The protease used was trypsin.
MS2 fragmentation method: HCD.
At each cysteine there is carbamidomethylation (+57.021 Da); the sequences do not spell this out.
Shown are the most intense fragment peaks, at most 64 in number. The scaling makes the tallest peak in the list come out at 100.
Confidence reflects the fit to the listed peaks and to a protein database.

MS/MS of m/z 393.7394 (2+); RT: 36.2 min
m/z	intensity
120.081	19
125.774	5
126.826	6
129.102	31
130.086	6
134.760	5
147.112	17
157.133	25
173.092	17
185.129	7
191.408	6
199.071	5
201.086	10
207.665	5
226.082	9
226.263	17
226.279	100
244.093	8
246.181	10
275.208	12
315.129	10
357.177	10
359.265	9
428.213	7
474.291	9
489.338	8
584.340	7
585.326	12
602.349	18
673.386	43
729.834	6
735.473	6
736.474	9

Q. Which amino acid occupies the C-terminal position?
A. The residue is lysine (K).

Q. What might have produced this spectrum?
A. LAQDLVK (prob. 99%)

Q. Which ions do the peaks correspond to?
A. 147.11 y1 | 246.18 y2 | 359.27 y3 | 474.29 y4 | 602.35 y5 | 673.39 y6 | 185.13 b2 | 428.21 b4 | 129.10 y1-H2O | 130.09 y1-NH3 | 584.34 y5-H2O | 585.33 y5-NH3 | 157.13 a2 | 315.13 int(AQD) | 357.18 int(QDL)